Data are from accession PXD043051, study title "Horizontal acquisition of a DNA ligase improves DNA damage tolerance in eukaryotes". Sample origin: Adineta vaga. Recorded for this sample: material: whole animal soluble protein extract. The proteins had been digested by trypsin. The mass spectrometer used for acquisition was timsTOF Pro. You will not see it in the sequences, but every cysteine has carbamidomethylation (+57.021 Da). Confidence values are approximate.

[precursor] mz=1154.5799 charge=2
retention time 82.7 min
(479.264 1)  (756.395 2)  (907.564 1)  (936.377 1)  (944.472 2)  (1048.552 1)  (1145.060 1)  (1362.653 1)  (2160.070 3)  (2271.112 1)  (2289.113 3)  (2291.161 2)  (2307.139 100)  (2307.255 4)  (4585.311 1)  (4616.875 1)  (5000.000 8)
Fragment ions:
479.264: y4
936.377: b8
Best candidate: VPETYGECPILTGEIAVAFNK
Posterior probability: 60%
Other candidates: none
Measured neutral mass: 2307.145 Da